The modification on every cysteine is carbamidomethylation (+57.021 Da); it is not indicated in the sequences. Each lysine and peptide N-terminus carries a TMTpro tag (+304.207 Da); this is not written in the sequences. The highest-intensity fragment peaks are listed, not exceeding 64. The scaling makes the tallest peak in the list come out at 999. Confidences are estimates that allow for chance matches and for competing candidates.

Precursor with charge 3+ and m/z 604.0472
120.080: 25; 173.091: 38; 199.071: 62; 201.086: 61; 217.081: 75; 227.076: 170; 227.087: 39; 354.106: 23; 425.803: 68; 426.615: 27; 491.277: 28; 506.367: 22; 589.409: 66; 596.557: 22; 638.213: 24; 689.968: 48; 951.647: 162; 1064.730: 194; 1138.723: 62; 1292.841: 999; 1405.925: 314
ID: LKTLIDLVAES
Certainty: confident
Modified residues: only the fixed ones; Intensity explained: 78%; Observed mass: 1809.120 Da; Stretches of unproven order: L1-K2, V8-S11
Fragment assignments:
120.080: 25 = unassigned; 173.091: 38 = internal AE-CO; 199.071: 62 = unassigned; 201.086: 61 = internal AE; 217.081: 75 = y2-H2O; 227.076: 170 = unassigned; 227.087: 39 = unassigned; 354.106: 23 = unassigned; 425.803: 68 = b2++; 426.615: 27 = unassigned; 491.277: 28 = unassigned; 506.367: 22 = unassigned; 589.409: 66 = b5++; 596.557: 22 = unassigned; 638.213: 24 = unassigned; 689.968: 48 = unassigned; 951.647: 162 = b3; 1064.730: 194 = b4; 1138.723: 62 = unassigned; 1292.841: 999 = b6; 1405.925: 314 = b7

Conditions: The proteins had been digested by trypsin. Instrument of acquisition: Orbitrap Exploris 480. The software merged each recognised isotope cluster into one peak at charge 1.